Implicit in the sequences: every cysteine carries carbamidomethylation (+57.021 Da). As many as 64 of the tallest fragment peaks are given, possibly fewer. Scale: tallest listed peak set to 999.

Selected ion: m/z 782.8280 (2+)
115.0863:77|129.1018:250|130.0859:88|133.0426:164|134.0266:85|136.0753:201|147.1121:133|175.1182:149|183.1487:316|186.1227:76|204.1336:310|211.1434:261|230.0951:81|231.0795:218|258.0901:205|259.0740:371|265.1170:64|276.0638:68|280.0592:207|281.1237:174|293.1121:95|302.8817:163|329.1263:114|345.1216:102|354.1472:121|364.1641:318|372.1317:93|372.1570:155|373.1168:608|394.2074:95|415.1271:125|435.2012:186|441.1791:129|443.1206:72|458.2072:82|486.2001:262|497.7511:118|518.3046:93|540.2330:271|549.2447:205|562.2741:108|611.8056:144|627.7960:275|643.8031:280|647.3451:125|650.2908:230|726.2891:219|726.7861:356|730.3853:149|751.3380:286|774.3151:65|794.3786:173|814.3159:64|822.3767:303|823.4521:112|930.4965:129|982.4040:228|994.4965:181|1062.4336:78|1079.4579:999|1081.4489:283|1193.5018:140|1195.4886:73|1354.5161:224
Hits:
#1 LPCN[Deamidated]PCATTNACGK | very high, 98%
Chemical formula: C61H101N19O23S3 | Precursor error: -4.2 ppm | Explained intensity: 58% | Cleavages seen: 12 of 13 | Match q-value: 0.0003 | Residues the ladder does not order: C3-N4
Assignments: 129.1018 y1-H2O+, 130.0859 y1-NH3+, 133.0426 imm. C(cam), 147.1121 y1+, 183.1487 a2+, 186.1227 y2-H2O+, 204.1336 y2+, 211.1434 b2+, 230.0951 int(PC-CO), 258.0901 int(PC), 276.0638 int(CN[Deamidated]), 329.1263 int(PCA), 364.1641 y3+, 373.1168 int(PCN[Deamidated]), 435.2012 y4+, 458.2072 a4+, 486.2001 b4+, 540.2330 y10++, 549.2447 y5+, 650.2908 y6+, 726.2891 y13++, 726.7861 y13++ M+1, 751.3380 y7+, 774.3151 prec-NH3++, 814.3159 b7+, 822.3767 y8+, 982.4040 y9+, 1062.4336 y10-NH3+, 1079.4579 y10+, 1354.5161 y12+

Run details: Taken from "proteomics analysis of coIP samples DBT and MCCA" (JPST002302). The biological source of the sample is Mus musculus. Experimental condition: treatment: anti-MCCA antibody pull-down. Proteins were cut into peptides with trypsin. Acquired on Q Exactive with HCD.